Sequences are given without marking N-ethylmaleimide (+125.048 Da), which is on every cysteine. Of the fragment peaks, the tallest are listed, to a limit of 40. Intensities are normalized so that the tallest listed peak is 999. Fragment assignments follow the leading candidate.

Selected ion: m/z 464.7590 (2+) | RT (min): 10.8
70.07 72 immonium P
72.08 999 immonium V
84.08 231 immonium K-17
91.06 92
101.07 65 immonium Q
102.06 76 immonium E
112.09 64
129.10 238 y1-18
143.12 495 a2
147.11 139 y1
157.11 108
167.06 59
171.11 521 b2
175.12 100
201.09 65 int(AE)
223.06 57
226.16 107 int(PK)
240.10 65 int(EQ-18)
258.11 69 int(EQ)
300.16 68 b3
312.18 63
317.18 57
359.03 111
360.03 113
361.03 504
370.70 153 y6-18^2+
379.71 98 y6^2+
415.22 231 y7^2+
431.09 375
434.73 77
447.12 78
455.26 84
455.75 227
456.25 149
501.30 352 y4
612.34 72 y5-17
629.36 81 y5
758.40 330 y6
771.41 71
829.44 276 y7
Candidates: {"VAEQPKEK": "99%"}
Mass error: +1.0 ppm; Explained intensity: 67%; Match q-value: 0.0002; Protein match: Leucine-rich PPR motif-containing protein, mitochondrial (bsf, Q9VJ86); Residues: 1044-1051; Order taken from the database: P5-E7

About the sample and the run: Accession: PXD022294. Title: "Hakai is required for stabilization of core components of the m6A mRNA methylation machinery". The analysed material came from Drosophila melanogaster. The sample: strain: S2R+; material: cells; genotype: control knockdown (lacZ dsRNA). Protein cleavage by trypsin. Recorded with HCD fragmentation (instrument: Q Exactive Plus).